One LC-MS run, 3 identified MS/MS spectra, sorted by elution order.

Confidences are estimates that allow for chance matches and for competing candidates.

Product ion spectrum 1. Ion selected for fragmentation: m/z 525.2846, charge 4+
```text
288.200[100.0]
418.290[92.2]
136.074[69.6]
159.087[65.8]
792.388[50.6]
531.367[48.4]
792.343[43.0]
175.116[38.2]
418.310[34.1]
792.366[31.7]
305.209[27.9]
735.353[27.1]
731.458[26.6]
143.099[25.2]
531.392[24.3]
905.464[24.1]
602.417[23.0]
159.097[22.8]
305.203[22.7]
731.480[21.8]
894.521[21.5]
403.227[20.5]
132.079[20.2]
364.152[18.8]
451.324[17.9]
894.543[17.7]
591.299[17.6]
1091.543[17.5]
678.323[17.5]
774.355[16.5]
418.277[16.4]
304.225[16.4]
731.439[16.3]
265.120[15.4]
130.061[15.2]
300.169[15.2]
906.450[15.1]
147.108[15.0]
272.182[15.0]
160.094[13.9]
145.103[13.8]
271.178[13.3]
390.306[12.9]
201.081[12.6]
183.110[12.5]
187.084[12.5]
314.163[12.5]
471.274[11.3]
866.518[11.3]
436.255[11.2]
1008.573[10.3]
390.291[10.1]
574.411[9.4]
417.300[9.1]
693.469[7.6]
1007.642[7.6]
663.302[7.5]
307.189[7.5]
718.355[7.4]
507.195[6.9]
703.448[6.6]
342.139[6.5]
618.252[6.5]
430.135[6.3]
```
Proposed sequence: [iTRAQ8plex]-IIAEYIWIGGSGMDIR - 0.99
Fragment matches:
136.074,immonium Y
175.116,y1
271.178,y2-NH3
288.200,y2
300.169,int. IW
364.152,int. AEY
390.306,a1
403.227,y3
418.290,b1
591.299,y5
602.417,b3
678.323,y6
731.458,b4
735.353,y7
774.355,y8-H2O
792.366,y8
894.521,b5
905.464,y9
1091.543,y10

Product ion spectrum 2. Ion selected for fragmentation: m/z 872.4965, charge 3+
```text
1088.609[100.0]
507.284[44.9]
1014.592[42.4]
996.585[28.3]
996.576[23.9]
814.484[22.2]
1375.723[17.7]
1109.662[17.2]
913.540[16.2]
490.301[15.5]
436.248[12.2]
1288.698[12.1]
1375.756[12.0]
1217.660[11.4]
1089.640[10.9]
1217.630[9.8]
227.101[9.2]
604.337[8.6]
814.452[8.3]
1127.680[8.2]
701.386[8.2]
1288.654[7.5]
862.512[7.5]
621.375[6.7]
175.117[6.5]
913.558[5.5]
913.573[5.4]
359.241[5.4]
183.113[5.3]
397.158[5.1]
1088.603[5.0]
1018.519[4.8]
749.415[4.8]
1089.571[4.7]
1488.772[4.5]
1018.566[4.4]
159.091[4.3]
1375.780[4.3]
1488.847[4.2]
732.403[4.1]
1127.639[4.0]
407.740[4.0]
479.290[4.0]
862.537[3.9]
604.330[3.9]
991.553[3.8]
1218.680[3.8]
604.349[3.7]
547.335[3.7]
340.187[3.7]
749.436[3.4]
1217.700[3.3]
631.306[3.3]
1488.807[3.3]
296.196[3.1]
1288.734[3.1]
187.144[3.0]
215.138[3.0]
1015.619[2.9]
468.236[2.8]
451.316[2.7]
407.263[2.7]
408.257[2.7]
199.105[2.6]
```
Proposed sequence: [iTRAQ8plex]-MAPPLVTLLSAEPEIQYVALR - 0.99
Fragment matches:
175.117,y1
187.144,int. TL-CO
215.138,int. TL
227.101,int. EP
340.187,int. PEI
359.241,y3
407.263,int. PPLV
408.257,a1
436.248,b1
479.290,a2
507.284,b2
604.349,b3
621.375,y5
631.306,int. PEIQY
701.386,b4
732.403,y6-NH3
749.436,y6
814.484,b5
862.512,y7
913.540,b6
991.553,y8
996.585,b7-H2O
1014.592,b7
1088.609,y9
1109.662,b8-H2O
1127.680,b8
1217.660,y10
1288.698,y11
1375.723,y12
1488.807,y13

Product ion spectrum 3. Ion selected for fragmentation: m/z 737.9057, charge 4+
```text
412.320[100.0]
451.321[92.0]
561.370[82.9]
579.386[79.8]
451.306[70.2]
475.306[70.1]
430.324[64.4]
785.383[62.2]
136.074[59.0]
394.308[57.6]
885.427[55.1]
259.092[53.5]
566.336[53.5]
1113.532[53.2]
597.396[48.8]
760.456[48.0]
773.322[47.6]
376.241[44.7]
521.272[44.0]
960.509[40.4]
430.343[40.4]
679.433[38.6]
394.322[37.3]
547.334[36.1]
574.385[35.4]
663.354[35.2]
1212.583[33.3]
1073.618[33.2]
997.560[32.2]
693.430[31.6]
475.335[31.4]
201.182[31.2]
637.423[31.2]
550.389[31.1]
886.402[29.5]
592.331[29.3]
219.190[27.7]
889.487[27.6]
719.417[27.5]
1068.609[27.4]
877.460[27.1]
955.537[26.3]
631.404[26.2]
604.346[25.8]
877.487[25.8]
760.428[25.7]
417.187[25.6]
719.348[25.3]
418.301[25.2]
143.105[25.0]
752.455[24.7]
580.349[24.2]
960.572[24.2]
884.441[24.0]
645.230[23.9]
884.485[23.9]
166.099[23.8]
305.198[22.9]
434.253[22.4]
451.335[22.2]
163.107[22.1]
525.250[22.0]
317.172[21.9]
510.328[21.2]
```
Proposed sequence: [iTRAQ8plex]-AVVGEEALSSEDLLYLEFLDK[iTRAQ8plex] - 0.99
Fragment matches:
136.074,immonium Y
451.321,y1
566.336,y2
574.385,b3
631.404,b4
679.433,y3
760.456,b5
889.487,b6
955.537,y5
1068.609,y6
1073.618,b8

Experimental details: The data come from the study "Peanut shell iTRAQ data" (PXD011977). Organism of origin: Arachis hypogaea. Conditions of this sample: run type: fraction series; material: shell; extract: high-pH reversed-phase peptide fraction; itraq channels: mixed treatment conditions. Proteins were digested with trypsin. For these measurements the instrument was TripleTOF 5600.